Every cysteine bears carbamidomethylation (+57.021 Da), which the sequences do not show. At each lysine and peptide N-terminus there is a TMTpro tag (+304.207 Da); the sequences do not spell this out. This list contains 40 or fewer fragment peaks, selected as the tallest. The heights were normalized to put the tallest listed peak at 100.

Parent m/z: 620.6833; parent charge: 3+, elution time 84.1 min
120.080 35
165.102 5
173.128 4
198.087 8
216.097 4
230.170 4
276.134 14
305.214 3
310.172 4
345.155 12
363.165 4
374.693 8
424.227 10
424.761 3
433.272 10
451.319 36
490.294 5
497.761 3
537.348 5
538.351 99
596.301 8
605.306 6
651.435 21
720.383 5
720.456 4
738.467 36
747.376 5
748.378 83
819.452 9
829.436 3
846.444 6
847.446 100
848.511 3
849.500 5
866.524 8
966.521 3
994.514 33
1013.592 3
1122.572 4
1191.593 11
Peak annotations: y1 +K 451.319, y2 +S 538.351, y3 +L 651.435, y4 +S 738.467, y5 +Q 866.524, y6 +F 1013.592, b1 +Q 433.272, b2 +G 490.294, b4 +EE 748.378, b5 +V 847.446, b6 +F 994.514, b7 +Q 1122.572, y4-H2O 720.456, y5-H2O 848.511, y5-NH3 849.500, y5-H2O²⁺ 424.761, b5-H2O 829.436, b8-H2O 1191.593, a4 720.383, a5 819.452, a6 966.521, internal QS-H2O 198.087, internal QS 216.097, internal FQ 276.134, internal FQS-H2O 345.155, internal FQS 363.165, F immonium 120.080, tag ion 305.214
Sequence: QGEEVFQSLSK, probability 99%
Calculated monoisotopic mass: 1859.0286 Da
Error: -0.3 ppm
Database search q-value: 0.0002
Measured neutral mass: 1859.028 Da
Order not fixed by the main ion series: none

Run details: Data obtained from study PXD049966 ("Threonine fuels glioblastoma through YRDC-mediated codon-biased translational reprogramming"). The sample is from Homo sapiens. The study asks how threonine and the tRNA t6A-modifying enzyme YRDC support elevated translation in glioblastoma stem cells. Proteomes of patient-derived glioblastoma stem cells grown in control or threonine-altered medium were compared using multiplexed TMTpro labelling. Cell pellets lysed in NP-40 buffer with protease and phosphatase inhibitors; 50 µg protein trypsin-digested, TMTpro labelled, fractionated, and analysed on an Orbitrap Fusion Lumos with MS2 acquisition. Sample details: strain: GSC456; material: glioblastoma stem cells; health: glioblastoma; fraction: 04. Protein digestion was performed with trypsin. Instrument: Orbitrap Fusion Lumos, HCD.